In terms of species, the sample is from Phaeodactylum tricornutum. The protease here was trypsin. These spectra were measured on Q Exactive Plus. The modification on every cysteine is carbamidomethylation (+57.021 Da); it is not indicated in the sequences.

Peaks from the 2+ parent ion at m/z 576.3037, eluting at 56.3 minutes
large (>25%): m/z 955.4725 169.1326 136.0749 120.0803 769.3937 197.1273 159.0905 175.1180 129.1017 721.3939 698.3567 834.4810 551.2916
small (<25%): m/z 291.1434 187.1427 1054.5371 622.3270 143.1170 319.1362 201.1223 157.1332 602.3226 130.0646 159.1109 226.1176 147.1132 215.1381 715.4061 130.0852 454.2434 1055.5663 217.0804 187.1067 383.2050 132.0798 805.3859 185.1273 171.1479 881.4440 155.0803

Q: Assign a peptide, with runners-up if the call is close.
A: PVWAFYVNR 99%

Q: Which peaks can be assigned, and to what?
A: immonium F at 120.0803, immonium Y at 136.0749, immonium W at 159.0905, a2 at 169.1326, y1 at 175.1180, b2 at 197.1273, b3 at 383.2050, b4 at 454.2434, y4 at 551.2916, y5 at 698.3567, y6 at 769.3937, y7 at 955.4725, y8 at 1054.5371